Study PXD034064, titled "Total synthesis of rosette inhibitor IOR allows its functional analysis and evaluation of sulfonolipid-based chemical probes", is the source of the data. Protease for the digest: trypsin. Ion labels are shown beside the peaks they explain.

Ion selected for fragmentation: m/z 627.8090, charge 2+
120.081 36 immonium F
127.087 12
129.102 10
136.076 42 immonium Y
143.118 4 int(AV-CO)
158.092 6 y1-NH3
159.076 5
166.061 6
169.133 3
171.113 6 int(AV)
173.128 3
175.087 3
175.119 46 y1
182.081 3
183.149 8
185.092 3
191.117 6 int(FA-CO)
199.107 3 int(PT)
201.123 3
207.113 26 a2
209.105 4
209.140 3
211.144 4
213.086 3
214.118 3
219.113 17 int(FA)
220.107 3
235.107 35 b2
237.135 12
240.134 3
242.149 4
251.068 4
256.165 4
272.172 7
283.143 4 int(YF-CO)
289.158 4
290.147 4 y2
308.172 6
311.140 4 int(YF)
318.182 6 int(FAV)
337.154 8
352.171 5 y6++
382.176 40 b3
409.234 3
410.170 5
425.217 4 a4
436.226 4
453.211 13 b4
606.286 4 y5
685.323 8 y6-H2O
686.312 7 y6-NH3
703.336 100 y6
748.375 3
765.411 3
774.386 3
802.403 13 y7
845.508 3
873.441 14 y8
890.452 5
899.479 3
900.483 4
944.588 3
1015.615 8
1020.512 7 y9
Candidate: AYFAVPTSQDR - confident
Mass error: -0.5 ppm | Organism: Salpingoeca rosetta | Order taken from the database: A1-Y2, T7-Q9